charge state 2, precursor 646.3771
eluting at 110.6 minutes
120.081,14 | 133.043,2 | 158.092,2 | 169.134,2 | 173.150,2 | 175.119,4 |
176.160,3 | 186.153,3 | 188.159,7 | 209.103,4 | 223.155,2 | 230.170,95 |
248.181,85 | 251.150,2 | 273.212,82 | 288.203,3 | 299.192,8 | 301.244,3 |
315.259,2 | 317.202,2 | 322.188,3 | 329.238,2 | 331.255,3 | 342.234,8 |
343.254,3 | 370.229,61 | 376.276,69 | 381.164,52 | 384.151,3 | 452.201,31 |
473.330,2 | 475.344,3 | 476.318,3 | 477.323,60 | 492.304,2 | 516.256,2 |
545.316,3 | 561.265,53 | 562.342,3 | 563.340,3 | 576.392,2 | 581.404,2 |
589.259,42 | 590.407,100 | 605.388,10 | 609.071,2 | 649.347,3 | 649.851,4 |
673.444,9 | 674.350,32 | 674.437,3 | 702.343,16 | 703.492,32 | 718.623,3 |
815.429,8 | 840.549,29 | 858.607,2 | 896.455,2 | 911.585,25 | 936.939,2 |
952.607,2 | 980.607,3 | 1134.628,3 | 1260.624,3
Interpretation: (tmt)-C(triox)AHILTK(tmt)
ID confidence: fairly confident
Modified residues: a TMT 6/10/11-plex tag on the N-terminus, trioxidation on C1 and a TMT 6/10/11-plex tag on K7
Molecular formula: C50[13C]8H100N12[15N]2O16S
Mass error: +1.9 ppm
Intensity explained: 63%
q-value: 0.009
Source protein: Coatomer subunit gamma-1 (COPG1, Q9Y678)
Location: 44-50
Observed mass: 1290.740 Da
Peak assignments:
209.10	int AH
223.16	int HI-CO
230.17	intact tag
251.15	int HI
322.19	int AHI
376.28	y1
381.16	b1
452.20	b2
477.32	y2
561.27	a3
589.26	b3
590.41	y3
674.35	a4
702.34	b4
703.49	y4
815.43	b5
840.55	y5
911.59	y6

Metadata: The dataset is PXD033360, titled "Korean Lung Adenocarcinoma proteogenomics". The biological material was derived from Homo sapiens. Sample details: material: lung tissue; clinical group: never-smoker lung adenocarcinoma without EGFR or ALK alteration; extract: tryptic peptides, high-pH reversed-phase fraction, global proteome; fraction: 2. The protease used was trypsin. The peptide ions were fragmented by HCD; the mass spectrometer was Q Exactive.